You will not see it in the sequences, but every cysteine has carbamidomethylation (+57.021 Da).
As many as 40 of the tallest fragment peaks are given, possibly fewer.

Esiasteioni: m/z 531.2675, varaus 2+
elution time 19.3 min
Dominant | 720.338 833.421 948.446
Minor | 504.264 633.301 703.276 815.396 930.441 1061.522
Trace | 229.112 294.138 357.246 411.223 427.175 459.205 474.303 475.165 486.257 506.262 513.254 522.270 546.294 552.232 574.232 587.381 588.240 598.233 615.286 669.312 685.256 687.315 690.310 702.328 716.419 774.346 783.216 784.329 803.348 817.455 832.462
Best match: IDLSEEEVK
Probability: 0.99
Other candidates: -
Modifications: none | Matched intensity: 82% | Bonds covered: 6 of 8 | From protein: Fructose-bisphosphate aldolase (PDIGIT_LOCUS13135, A0A9W4UQG6) | Measured neutral mass: 1060.520 Da | Specificity: one end was not made by the enzyme | Residues the ladder does not order: E7-K9
Peak labels: 411.223 = b4-H2O, 459.205 = internal-LSEE, 475.165 = internal-SEEE, 486.257 = y4-H2O, 504.264 = y4, 633.301 = y5, 669.312 = b6-H2O, 687.315 = b6, 702.328 = y6-H2O, 720.338 = y6, 833.421 = y7, 930.441 = y8-H2O, 948.446 = y8

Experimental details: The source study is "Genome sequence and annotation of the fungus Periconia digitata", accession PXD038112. Sample from Periconia digitata. The proteins were cleaved with trypsin. These spectra were measured on timsTOF Pro.